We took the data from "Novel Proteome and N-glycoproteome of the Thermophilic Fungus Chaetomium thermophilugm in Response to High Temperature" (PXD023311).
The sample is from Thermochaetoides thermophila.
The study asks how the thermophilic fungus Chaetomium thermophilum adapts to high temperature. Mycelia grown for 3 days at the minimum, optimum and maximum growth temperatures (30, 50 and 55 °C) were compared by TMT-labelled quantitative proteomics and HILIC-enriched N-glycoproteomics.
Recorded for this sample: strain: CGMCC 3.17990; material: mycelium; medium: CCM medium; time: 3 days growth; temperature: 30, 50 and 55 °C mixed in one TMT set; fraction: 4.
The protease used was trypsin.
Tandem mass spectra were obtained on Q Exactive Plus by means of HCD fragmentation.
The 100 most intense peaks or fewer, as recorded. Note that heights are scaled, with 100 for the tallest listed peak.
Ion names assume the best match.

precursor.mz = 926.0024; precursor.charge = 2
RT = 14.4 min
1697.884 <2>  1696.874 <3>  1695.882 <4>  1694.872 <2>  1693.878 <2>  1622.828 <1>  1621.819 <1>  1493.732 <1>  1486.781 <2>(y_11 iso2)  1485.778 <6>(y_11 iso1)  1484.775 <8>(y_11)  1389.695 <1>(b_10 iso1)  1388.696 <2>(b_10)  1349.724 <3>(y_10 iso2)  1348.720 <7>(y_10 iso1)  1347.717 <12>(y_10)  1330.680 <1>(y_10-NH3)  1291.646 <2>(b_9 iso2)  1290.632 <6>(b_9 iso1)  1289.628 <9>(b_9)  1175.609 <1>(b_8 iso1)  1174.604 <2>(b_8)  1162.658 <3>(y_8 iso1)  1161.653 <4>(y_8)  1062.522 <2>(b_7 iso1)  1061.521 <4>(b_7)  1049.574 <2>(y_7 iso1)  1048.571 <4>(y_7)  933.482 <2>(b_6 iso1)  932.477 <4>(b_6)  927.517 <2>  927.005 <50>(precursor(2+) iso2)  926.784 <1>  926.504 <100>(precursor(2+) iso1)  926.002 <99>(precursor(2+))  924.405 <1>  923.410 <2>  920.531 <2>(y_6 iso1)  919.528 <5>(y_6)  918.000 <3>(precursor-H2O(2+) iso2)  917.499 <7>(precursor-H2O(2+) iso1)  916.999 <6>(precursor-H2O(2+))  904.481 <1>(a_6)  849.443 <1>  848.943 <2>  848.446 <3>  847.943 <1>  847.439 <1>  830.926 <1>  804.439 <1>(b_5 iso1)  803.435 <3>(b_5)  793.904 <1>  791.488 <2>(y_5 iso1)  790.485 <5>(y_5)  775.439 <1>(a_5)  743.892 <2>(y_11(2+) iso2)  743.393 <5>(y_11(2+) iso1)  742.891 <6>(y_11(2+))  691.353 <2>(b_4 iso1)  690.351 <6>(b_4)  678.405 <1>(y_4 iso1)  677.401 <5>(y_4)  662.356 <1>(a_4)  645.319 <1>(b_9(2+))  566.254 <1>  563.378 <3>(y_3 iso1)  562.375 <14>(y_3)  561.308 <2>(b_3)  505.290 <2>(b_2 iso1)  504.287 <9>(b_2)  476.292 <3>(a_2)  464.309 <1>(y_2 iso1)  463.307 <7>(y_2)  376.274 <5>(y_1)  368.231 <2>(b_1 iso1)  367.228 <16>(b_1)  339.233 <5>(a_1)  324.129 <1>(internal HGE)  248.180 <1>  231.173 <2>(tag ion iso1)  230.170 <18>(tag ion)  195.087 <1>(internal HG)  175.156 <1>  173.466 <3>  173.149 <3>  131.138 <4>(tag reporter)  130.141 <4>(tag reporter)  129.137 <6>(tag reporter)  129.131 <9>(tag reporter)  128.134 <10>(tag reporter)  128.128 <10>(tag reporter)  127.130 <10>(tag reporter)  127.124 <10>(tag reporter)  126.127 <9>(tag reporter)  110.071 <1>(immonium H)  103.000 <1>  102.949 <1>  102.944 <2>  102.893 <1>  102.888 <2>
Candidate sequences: {"(+229.16)-HHGELEELDVSK(+229.16)": "firm, 99%"}
Chemical formula: C75[13C]8H133N19[15N]2O26
Error: -2.0 ppm
Share of listed intensity explained: 92%
Bond coverage: 11 of 11
Protein: Metalloendopeptidase-like protein (CTHT_0036690, G0S7K9)
Species: Chaetomium thermophilum
Measured neutral mass: 1849.990 Da